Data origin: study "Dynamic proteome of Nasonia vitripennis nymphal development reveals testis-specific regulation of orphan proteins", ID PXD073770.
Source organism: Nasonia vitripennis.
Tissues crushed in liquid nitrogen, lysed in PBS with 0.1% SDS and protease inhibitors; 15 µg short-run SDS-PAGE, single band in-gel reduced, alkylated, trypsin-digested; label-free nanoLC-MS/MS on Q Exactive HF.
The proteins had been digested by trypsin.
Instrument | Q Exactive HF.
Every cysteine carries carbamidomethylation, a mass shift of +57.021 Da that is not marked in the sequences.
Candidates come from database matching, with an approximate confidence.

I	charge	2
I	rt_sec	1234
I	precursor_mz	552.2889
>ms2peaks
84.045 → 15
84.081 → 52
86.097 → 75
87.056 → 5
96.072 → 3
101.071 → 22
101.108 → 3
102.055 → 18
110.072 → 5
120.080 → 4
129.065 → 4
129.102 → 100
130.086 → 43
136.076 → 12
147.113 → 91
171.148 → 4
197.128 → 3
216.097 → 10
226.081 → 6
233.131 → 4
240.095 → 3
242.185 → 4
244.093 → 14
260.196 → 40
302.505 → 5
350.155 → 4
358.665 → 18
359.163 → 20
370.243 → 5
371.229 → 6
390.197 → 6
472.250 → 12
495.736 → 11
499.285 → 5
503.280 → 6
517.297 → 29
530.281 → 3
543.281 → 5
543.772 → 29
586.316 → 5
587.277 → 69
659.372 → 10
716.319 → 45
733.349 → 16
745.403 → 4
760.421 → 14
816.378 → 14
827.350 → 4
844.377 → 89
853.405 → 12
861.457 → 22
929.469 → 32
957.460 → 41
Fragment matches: {"imm(E-H2O)": 84.045, "imm(K-NH3)": 84.081, "imm(L/I)": 86.097, "imm(Q)": 101.071, "imm(K)": 101.108, "imm(E)": 102.055, "y1-H2O": 129.102, "y1-NH3": 130.086, "y1": 147.113, "y2-H2O": 242.185, "y2": 260.196, "b6++": 358.665, "b3": 359.163, "y3-H2O": 370.243, "y3-NH3": 371.229, "b4": 472.250, "y4-H2O": 499.285, "y4": 517.297, "precursor-H2O++": 543.281, "precursor-NH3++": 543.772, "b5": 587.277, "b6": 716.319, "y6": 745.403, "a7": 816.378, "b7-NH3": 827.350, "b7": 844.377, "a8": 929.469, "b8": 957.460}
Matches: {"RSDLDEQLK": "99%"}
Formula: C45H78N14O18
Mass error: +1.3 ppm
Neutral mass: 1102.563 Da
Looks chimeric with: NETTGVINEK (2+, m/z 552.78): b2 244.093, y3 390.197, y4 503.280, y6 659.372, y7 760.421